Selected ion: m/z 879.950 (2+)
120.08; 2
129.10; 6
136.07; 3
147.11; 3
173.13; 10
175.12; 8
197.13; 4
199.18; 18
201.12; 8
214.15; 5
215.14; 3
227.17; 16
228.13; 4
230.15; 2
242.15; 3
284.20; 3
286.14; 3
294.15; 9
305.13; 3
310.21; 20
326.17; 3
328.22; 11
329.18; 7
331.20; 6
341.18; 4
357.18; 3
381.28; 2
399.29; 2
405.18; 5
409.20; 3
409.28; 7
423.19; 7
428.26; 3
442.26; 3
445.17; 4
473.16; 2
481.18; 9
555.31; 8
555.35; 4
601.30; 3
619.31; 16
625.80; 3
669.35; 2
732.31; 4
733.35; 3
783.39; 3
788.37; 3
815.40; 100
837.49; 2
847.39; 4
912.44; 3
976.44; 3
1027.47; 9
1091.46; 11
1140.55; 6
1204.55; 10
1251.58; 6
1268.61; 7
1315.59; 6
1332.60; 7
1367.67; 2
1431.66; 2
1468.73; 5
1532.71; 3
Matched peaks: {"129.10": "y1-H2O", "147.11": "y1", "199.18": "a2", "227.17": "b2", "230.15": "y2-CH4SO", "294.15": "y2", "310.21": "b3-H2O", "326.17": "PVE internal", "328.22": "b3", "329.18": "TVQ internal", "357.18": "QLD internal", "405.18": "y3-H2O", "409.28": "b4-H2O", "423.19": "y3", "442.26": "ITVQ internal", "473.16": "DENN internal", "555.31": "y5-CH4SO", "555.35": "b5", "601.30": "y5-H2O", "619.31": "y5", "669.35": "y6-CH4SO", "733.35": "y6", "783.39": "y7-CH4SO", "847.39": "y7", "912.44": "y8-CH4SO", "976.44": "y8", "1027.47": "y9-CH4SO", "1091.46": "y9", "1140.55": "y10-CH4SO", "1204.55": "y10", "1268.61": "y11-CH4SO", "1315.59": "y11-NH3", "1332.60": "y11", "1367.67": "y12-CH4SO", "1532.71": "y13"}
Possible sequences:
1. IITVQLDENNPVEM[+15.9949]K | 99%
Modifications: oxidation on M14 | Backbone bonds with an ion: 12 of 14 | Species: Homo sapiens | Measured neutral mass: 1757.885 Da | Stretches of unproven order: P11-V12

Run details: Biological source: Homo sapiens. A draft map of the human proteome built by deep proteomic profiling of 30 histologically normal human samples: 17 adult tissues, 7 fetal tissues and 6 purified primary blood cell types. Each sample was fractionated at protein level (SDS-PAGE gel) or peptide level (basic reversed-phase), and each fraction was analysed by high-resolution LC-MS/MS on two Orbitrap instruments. Conditions of this sample: clinical group: histologically normal; time: fetal; material: testis; extract: basic reversed-phase peptide fractionation; method: basic reversed-phase fractionation, LTQ Orbitrap Elite; fraction: 11. Digestion was done with trypsin. Fragmented by HCD.